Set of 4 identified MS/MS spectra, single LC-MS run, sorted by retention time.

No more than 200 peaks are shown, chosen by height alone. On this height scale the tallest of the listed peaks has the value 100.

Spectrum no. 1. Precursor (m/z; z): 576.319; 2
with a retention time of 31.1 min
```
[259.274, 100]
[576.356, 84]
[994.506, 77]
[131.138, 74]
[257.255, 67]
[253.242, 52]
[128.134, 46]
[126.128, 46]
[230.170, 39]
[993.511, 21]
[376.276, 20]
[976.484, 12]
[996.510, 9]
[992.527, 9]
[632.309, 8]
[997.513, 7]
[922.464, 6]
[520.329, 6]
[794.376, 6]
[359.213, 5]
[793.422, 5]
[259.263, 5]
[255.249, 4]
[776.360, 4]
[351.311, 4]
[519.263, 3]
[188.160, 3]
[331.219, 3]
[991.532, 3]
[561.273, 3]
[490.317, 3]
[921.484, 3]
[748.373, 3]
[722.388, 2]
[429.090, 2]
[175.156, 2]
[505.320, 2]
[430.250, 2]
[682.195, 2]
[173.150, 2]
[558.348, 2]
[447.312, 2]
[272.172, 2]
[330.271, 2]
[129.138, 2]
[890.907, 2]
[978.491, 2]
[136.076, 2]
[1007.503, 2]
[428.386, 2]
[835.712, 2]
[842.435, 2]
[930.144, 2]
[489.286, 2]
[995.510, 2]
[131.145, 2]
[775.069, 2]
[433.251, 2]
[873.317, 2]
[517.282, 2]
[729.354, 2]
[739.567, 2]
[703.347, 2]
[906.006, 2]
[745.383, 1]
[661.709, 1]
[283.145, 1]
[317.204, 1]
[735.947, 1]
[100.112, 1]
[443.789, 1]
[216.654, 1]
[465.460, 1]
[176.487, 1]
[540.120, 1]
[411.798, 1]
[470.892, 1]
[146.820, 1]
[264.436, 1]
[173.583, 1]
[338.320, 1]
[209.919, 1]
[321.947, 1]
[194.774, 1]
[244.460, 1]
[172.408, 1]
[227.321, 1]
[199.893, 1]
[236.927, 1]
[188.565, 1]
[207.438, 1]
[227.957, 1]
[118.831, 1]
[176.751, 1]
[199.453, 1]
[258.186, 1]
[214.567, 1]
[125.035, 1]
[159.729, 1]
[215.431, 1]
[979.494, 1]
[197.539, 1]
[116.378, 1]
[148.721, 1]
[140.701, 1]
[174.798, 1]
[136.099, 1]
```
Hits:
1. (tmt)-EASDGSK(tmt): 90%
Peak assignments: reporter ion 126.128 | reporter ion 128.134 | reporter ion 129.138 | reporter ion 131.138 | reporter ion 131.145 | tag ion 230.170 | a1 331.219 | b1 359.213 | y1 376.276 | b2 430.250 | a3 489.286 | b3 517.282 | y3 520.329 | b4 632.309 | y5 722.388 | a6 748.373 | b6 776.360 | y6 793.422

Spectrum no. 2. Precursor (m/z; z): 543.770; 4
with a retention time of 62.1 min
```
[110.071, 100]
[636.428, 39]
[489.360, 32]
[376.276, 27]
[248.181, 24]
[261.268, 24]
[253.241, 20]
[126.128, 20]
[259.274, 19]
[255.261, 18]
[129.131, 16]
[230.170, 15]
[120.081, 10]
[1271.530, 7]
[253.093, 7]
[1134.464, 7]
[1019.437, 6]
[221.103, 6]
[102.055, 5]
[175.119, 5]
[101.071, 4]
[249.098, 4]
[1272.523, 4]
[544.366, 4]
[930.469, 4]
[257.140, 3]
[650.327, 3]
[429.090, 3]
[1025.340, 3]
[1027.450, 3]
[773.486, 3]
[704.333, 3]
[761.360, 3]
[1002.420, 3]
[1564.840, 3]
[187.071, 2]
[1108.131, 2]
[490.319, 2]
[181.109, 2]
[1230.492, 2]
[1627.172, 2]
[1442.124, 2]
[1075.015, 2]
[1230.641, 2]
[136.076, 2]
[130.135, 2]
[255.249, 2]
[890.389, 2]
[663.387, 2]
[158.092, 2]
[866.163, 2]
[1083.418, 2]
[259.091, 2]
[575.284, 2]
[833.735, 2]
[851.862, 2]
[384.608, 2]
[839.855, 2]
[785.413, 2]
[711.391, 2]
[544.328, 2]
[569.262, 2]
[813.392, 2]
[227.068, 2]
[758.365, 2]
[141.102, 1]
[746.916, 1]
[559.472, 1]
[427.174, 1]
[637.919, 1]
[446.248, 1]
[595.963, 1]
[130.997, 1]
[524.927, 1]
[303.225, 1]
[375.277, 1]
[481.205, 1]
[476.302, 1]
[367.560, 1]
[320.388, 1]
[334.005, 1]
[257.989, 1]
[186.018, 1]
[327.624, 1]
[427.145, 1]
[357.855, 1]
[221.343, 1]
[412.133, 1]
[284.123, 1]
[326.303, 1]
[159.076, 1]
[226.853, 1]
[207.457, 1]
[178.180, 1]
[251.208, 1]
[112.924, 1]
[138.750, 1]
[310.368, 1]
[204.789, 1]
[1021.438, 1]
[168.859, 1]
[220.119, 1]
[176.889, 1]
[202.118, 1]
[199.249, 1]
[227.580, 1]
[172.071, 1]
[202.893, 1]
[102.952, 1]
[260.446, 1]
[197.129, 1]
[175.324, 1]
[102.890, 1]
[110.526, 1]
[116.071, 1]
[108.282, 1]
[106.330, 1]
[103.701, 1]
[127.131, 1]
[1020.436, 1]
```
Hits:
1. (tmt)-HDTEEGEEDQHFLK(tmt): 90%
Peak assignments: Imm-Q 101.071 | Imm-E 102.055 | Imm-H 110.071 | Imm-F 120.081 | reporter ion 126.128 | reporter ion 127.131 | reporter ion 129.131 | reporter ion 130.135 | internal EG-CO 159.076 | internal EG 187.071 | tag ion 230.170 | internal EE 259.091 | y1 376.276 | y2 489.360 | y3 636.428 | y4 773.486 | b13-NH3^2+ 890.389 | b7 1027.450 | b9 1271.530 | b9 13C 1272.523

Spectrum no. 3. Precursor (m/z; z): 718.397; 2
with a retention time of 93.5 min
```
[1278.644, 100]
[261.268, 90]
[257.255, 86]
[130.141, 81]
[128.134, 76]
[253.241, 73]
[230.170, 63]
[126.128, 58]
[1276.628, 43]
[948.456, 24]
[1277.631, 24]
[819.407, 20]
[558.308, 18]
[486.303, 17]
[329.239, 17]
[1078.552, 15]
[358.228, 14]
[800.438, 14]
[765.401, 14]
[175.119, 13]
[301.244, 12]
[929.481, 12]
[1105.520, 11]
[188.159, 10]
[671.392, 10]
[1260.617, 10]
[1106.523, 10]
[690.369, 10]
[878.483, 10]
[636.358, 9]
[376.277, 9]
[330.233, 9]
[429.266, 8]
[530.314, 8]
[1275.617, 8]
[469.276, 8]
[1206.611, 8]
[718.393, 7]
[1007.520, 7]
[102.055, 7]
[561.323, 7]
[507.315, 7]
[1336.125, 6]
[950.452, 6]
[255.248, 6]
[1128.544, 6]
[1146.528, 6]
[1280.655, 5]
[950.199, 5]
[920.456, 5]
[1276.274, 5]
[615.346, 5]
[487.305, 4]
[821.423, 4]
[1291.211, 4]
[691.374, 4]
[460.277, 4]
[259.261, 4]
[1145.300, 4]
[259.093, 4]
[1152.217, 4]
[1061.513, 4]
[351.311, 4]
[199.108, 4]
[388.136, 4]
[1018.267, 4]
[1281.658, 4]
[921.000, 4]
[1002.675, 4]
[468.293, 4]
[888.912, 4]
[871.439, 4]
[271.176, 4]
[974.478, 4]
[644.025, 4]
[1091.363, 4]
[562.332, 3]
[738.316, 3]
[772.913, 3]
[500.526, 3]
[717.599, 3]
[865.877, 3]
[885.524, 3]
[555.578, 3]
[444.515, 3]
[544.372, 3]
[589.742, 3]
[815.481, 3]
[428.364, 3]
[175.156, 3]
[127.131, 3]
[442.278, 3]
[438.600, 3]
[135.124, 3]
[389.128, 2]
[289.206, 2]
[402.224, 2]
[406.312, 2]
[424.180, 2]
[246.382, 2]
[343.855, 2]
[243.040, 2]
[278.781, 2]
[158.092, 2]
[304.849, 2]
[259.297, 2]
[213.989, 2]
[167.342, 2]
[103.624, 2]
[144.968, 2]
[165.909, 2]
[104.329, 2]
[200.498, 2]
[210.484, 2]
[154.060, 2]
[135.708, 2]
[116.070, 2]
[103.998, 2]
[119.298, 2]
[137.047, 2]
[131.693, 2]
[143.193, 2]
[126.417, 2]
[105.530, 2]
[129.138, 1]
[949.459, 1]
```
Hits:
1. (tmt)-QAEIEEMK(tmt): 99%
Peak assignments: Imm-E 102.055 | reporter ion 126.128 | reporter ion 127.131 | reporter ion 128.134 | reporter ion 129.138 | reporter ion 130.141 | tag ion 230.170 | a1 330.233 | b1 358.228 | y1 376.277 | b2 429.266 | y2 507.315 | a3 530.314 | b3 558.308 | y3 636.358 | b4 671.392 | precursor^2+ 718.393 | y4 765.401 | b5 800.438 | y5 878.483 | b6 929.481 | y6 1007.520

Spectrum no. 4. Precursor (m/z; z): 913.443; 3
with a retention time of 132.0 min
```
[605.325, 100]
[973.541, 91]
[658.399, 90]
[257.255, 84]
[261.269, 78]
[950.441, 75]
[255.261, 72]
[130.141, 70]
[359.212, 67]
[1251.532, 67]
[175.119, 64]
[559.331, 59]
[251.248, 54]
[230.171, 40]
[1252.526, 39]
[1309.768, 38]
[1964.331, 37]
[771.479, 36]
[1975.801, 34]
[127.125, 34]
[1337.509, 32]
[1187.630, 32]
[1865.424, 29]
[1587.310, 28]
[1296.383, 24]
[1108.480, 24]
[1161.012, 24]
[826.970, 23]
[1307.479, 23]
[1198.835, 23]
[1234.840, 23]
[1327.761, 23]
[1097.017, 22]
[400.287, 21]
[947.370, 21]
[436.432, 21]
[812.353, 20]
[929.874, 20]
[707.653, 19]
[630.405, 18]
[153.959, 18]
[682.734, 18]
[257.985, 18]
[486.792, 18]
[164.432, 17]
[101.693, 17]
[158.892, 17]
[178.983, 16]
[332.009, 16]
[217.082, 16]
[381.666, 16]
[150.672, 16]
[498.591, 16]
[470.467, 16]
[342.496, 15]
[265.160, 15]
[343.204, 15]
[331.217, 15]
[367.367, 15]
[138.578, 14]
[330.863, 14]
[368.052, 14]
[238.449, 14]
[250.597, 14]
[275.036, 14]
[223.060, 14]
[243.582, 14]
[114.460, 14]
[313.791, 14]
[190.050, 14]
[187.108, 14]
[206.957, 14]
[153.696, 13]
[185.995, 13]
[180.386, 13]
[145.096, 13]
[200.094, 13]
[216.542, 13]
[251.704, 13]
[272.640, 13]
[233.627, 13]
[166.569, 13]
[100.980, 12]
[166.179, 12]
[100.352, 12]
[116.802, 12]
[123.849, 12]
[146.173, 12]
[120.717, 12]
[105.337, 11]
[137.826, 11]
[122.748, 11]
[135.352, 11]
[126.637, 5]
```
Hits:
1. (tmt)-ELSVLSDVDSGRGEDTEDTLSER: 90%
Peak assignments: reporter ion 127.125 | reporter ion 130.141 | y1 175.119 | tag ion 230.171 | a1 331.217 | b1 359.212 | b3 559.331 | y5 605.325 | a4 630.405 | b4 658.399 | b5 771.479 | y8 950.441 | b7 973.541 | b9 1187.630 | y11 1251.532 | y11 13C 1252.526

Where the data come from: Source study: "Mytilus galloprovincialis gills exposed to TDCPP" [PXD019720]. Biological source: Mytilus galloprovincialis. Sample details: run type: fraction series; material: gills; mixed conditions: control, solvent control (acetone) and TDCPP 10 µg/L at 7 and 28 days; extract: high pH reversed-phase peptide fraction; fraction: fraction 1. Protease: trypsin. Mass spectrometer: LTQ Orbitrap Elite.